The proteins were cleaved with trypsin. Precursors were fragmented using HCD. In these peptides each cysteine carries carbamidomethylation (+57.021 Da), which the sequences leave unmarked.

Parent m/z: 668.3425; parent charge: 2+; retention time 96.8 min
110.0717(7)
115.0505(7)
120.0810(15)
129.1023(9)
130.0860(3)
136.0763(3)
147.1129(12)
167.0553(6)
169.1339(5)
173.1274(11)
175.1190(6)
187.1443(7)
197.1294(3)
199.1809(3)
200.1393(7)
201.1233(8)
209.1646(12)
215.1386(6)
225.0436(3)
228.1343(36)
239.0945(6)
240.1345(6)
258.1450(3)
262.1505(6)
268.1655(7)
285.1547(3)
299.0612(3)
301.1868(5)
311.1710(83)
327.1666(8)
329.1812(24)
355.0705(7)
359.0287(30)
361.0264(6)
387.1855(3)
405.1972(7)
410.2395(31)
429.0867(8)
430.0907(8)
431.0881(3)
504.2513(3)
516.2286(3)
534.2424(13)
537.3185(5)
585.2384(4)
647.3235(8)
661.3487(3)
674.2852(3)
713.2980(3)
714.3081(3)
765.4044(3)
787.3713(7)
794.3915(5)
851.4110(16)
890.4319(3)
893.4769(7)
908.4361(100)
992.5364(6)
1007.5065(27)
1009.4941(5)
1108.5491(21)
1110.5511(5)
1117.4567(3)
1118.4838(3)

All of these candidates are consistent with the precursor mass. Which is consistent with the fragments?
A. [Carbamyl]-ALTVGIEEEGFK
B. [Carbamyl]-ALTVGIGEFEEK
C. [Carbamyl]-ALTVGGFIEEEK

Option C. Matching the b and y ions to the spectrum gives 9 for A, 10 for B and 13 for C.

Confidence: almost certain
Explained peaks: 115.0505 (b1+), 120.0810 (imm F), 129.1023 (y1-H2O+), 130.0860 (y1-NH3+), 147.1129 (y1+), 173.1274 (internal TV-CO), 187.1443 (internal LT-CO), 197.1294 (internal LT-H2O), 200.1393 (a2+), 201.1233 (internal TV), 215.1386 (internal LT), 228.1343 (b2+), 258.1450 (y2-H2O+), 301.1868 (a3+), 311.1710 (b3-H2O+), 329.1812 (b3+), 387.1855 (y3-H2O+), 405.1972 (y3+), 410.2395 (b4-H2O+), 504.2513 (y9++), 516.2286 (y4-H2O+), 534.2424 (y4+), 647.3235 (y5+), 794.3915 (y6+), 851.4110 (y7+), 890.4319 (y8-H2O+), 908.4361 (y8+), 1007.5065 (y9+), 1108.5491 (y10+)